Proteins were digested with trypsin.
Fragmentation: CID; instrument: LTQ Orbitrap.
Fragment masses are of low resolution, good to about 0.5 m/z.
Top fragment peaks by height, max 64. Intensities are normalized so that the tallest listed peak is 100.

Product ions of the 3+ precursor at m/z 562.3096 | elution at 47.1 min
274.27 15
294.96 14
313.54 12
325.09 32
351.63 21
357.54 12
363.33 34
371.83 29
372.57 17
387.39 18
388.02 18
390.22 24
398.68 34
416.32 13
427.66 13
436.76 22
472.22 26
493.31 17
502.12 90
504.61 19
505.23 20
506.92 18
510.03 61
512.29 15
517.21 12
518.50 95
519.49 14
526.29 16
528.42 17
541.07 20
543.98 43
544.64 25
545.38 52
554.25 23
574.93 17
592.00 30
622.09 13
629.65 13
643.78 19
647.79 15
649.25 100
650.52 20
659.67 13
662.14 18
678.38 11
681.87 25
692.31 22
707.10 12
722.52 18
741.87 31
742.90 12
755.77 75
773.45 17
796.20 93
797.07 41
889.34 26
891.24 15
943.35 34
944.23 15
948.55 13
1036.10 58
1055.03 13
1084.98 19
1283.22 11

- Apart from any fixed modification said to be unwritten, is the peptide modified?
  None to report.

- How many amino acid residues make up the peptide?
  It contains 14 residues.

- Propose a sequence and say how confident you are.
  {"VKVTNEAFFFDLVR": "99%"}

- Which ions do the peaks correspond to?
  - 502.12: y4
- 649.25: y5
- 325.09: y5++
- 796.20: y6
- 398.68: y6++
- 943.35: y7
- 472.22: y7++
- 629.65: y10++
- 371.83: b7++
- 889.34: b8
- 518.50: b9++
- 592.00: b10++
- 755.77: b13++
- 797.07: y6 iso1
- 944.23: y7 iso1

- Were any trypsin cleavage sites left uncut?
  1 in total, after K2.

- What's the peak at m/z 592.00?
  The peak at m/z 592.00 belongs to b10++, i.e. the first 10 residues (VKVTNEAFFF), charge 2+.

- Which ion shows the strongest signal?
  m/z 649.25 is labelled y5, which refers to the last 5 residues (FDLVR), charge 1+.